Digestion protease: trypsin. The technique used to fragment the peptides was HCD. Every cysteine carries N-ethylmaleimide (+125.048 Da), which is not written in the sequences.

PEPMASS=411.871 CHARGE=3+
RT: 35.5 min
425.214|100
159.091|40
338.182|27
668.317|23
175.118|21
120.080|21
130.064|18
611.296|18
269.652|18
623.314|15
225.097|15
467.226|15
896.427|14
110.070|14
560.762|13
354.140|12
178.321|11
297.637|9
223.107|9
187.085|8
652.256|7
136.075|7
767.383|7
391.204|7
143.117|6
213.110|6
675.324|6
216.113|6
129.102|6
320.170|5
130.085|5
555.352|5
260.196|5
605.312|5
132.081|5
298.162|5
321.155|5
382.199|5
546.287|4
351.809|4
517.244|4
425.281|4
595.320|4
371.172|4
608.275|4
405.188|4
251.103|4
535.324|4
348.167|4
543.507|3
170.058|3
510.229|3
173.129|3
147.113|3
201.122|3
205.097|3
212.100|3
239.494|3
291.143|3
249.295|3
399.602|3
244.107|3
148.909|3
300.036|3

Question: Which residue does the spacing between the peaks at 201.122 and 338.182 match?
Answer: The spacing comes out at 137.060. That corresponds to histidine (H), residue mass 137.059.

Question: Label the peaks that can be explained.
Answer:
y1 +R: 175.118
y3 +SY: 425.214
y3^2+: 213.110
y4 +W: 611.296
y5 +G: 668.317
y6 +V: 767.383
y8^2+ +HE: 517.244
y9^2+ +S: 560.762
b2 +LS: 201.122
b3 +H: 338.182
b4 +E: 467.226
b6 +VG: 623.314
b8 +WS: 896.427
y2-17: 321.155
y4-17^2+: 297.637
b3-18: 320.170
b6-18: 605.312
a2: 173.129
a6: 595.320
GW-28 internal: 216.113
SY-28 internal: 223.107
SH internal: 225.097
GW internal: 244.107
SY internal: 251.103
SHE internal: 354.140
imm H: 110.070
imm Y: 136.075
imm W: 159.091

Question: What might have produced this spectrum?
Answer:
* LSHEVGWSYR (prob. 0.99)